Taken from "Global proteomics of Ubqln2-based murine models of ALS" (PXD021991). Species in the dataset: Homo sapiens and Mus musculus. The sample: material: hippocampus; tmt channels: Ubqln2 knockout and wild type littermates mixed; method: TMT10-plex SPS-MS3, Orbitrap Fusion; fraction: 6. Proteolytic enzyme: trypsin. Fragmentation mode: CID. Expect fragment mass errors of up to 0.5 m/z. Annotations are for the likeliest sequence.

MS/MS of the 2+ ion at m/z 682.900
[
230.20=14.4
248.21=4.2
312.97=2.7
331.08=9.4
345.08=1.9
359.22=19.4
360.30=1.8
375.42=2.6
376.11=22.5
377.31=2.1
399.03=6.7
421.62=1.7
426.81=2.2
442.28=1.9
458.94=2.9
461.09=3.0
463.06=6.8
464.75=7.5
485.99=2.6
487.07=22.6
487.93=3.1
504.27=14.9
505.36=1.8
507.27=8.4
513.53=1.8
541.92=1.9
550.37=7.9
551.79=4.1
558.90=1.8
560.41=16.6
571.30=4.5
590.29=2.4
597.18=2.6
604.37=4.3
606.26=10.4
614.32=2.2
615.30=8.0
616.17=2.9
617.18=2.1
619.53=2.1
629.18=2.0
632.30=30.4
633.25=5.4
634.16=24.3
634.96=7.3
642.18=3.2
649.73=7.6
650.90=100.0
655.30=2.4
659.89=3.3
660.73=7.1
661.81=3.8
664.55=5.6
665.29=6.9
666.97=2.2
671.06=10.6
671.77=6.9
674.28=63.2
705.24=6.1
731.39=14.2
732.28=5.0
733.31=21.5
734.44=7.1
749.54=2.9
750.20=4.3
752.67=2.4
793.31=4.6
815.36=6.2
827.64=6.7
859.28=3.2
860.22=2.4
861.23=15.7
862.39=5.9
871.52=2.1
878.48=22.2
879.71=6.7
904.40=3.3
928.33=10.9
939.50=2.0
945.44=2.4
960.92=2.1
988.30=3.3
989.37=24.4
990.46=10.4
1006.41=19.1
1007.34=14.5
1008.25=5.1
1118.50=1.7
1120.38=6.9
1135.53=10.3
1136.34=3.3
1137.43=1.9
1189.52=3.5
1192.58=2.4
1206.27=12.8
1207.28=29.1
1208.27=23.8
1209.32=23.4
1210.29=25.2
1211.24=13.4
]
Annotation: y_1 (376.11) | y_2 (504.27) | y_3 (632.30) | y_4 (731.39) | y_5 (878.48) | y_6 (1006.41) | b_2 (487.07) | b_3 (634.16) | b_4 (733.31) | b_5 (861.23) | b_6 (989.37) | y_3-H2O (614.32) | y_3-NH3 (615.30) | a_1 (331.08) | a_3 (606.26) | b_1 or y_1-NH3 (359.22) | b_2 13C (487.93) | y_2 13C (505.36) | y_3 13C (633.25) | b_3 13C (634.96) | y_4 13C (732.28) | b_4 13C (734.44) | b_5 13C (862.39) | b_6 13C (990.46) | y_6 13C (1007.34)
Rank 1: [TMT6plex]-EQFVQQK[TMT6plex], near certain
Calculated monoisotopic mass: 1363.7865 Da; Matched intensity: 37%; Bonds covered: 6 of 6; Protein: Golgin subfamily A member 3 (Golga3, P55937); Species: Mus musculus; Neutral mass: 1363.785 Da; Residues whose order the peaks leave open: none